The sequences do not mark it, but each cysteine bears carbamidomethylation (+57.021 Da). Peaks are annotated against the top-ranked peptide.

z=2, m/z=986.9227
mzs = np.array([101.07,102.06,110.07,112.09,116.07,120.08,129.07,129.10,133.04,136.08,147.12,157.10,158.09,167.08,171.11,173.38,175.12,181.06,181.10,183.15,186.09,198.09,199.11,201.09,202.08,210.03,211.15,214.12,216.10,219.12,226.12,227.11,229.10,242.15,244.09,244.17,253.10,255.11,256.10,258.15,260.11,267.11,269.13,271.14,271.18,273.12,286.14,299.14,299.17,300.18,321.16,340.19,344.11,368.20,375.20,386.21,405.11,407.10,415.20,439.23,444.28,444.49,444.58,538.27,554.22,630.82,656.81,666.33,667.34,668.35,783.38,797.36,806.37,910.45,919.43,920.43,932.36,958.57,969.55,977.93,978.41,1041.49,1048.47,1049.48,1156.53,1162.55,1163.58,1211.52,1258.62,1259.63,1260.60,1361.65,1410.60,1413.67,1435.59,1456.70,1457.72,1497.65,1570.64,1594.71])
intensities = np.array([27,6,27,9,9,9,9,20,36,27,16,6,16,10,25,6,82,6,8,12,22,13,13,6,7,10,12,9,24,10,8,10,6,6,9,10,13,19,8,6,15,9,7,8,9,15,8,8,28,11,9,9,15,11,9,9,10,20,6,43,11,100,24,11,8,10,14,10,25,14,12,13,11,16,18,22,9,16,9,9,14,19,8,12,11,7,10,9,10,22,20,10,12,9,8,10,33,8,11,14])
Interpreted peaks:
175.12: y1
133.04: C(cam) immonium
101.07: Q immonium
136.08: Y immonium
1041.49: y8
158.09: y1-NH3
910.45: y7
344.11: b3-H2O
656.81: y10 2+
978.41: parent-NH3 2+
1594.71: y13-NH3
797.36: y6
806.37: y13 2+
1156.53: y9
538.27: y4
666.33: y5
977.93: parent-H2O 2+
112.09: R-NH3 immonium
932.36: b8
375.20: y3
1497.65: y12-NH3
1435.59: b12
202.08: b2
102.06: E immonium
Proposed peptide: NSCPSDRDMLMQYAER, probability 99%
Mods: only the fixed ones
Molecular formula: C78H125N25O29S3
Monoisotopic mass: 1971.8237 Da
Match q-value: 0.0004
Neutral mass: 1971.831 Da
Stretches of unproven order: N1-S2, P4-D6, A14-E15

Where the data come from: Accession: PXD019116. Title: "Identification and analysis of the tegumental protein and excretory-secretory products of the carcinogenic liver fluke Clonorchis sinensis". The study's record names Rattus norvegicus and Clonorchis sinensis. Proteolytic enzyme: trypsin. Tandem mass spectra were obtained on LTQ Orbitrap Elite.